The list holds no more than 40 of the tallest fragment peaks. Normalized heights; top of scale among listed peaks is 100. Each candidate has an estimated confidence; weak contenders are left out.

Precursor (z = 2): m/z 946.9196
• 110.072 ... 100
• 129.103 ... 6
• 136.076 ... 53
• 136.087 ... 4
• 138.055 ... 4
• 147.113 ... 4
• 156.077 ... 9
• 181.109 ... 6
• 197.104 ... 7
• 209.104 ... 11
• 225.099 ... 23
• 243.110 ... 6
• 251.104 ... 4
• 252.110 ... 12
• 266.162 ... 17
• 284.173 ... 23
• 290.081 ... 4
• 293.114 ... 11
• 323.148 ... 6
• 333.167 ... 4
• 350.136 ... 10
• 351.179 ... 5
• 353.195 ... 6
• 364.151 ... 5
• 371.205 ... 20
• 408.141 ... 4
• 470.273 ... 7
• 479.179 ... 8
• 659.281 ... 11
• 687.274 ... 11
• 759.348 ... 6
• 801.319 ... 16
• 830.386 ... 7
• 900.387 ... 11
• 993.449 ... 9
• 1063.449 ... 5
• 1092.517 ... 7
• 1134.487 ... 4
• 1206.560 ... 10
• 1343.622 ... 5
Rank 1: ADYEAHNVYAC[Carbamidomethyl]EVSHK
ID confidence: 0.99
Runners-up: none
Molecular formula: C81H117N23O28S | Calculated monoisotopic mass: 1891.8159 Da | Cleavages seen: 12 of 15
Peak annotations: 147.11 y1+ +K, 284.17 y2+ +H, 371.21 y3+ +S, 470.27 y4+ +V, 759.35 y6+ +C[Carbamidomethyl]E, 830.39 y7+ +A, 993.45 y8+ +Y, 1092.52 y9+ +V, 1206.56 y10+ +N, 1343.62 y11+ +H, 350.14 b3+ +ADY, 479.18 b4+ +E, 687.27 b6+ +AH, 801.32 b7+ +N, 900.39 b8+ +V, 1063.45 b9+ +Y, 1134.49 b10+ +A, 129.10 y1-H2O+, 266.16 y2-H2O+, 353.20 y3-H2O+, 659.28 a6+, 181.11 internal AH-CO, 197.10 internal SH-CO, 209.10 internal AH, 225.10 internal SH, 252.11 internal HN, 290.08 internal C[Carbamidomethyl]E, 293.11 internal YE, 323.15 internal AHN, 351.18 internal HNV, 364.15 internal YEA, 408.14 internal DYE, 110.07 H immonium, 136.08 Y immonium

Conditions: Organism of origin: Equus caballus. For digestion, trypsin was used. MS used: Q Exactive.